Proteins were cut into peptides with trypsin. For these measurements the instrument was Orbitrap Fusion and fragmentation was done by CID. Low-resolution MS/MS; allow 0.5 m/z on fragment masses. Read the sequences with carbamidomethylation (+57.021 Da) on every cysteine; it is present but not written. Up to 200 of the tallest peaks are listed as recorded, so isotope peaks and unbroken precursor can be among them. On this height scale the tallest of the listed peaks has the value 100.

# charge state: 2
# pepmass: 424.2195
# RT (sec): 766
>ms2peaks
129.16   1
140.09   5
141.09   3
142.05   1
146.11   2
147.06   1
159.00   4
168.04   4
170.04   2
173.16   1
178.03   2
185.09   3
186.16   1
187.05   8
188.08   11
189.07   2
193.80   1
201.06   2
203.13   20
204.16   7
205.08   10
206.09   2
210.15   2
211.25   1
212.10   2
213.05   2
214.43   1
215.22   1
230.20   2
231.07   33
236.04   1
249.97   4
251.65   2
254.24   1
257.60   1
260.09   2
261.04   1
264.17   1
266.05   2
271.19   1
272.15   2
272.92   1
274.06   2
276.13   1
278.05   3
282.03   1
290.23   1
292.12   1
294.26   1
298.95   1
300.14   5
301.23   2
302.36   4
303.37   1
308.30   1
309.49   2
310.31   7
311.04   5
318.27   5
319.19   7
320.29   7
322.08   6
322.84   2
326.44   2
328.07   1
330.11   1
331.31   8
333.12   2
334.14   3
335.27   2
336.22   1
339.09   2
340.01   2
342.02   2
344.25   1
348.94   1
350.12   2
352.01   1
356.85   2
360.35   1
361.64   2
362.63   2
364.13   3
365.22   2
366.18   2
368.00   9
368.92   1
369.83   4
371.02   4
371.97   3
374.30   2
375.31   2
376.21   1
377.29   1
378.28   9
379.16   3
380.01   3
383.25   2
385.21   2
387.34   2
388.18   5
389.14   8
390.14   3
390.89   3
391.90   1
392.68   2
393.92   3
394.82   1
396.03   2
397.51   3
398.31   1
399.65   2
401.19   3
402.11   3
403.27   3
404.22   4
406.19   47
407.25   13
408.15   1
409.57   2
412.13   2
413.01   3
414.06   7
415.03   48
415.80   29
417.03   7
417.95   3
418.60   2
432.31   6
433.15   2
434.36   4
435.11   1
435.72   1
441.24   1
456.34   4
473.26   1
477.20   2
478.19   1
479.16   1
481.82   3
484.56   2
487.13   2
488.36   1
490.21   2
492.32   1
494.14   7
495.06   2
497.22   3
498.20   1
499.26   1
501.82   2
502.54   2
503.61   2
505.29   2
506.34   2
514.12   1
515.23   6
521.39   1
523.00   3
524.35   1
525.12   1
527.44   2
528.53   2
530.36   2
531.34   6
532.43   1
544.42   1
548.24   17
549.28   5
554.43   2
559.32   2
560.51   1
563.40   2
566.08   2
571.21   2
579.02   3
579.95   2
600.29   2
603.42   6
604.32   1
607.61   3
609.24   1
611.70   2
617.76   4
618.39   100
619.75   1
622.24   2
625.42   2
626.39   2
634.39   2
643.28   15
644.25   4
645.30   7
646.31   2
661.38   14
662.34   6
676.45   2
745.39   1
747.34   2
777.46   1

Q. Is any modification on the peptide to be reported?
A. No, none to report.

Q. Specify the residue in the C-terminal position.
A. W, tryptophan.

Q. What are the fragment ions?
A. y1-17 (188.08), y1 (205.08), a3 (272.15), b3 (300.14), y2 (333.12), prec-18^2 (415.03), b5-18 (497.22), b5 (515.23), y4 (548.24), y4 13C (549.28), b6 (643.28), y5 (661.38), y5 13C (662.34)

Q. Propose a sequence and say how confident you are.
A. {"ADINTKW": 0.99}

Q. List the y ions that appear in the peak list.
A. y1, y2, y4 and y5.

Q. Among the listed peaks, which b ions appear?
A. b3, b5 and b6.

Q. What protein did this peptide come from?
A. Large ribosomal subunit protein eL14 (RPL14, P50914), residues 80 to 86.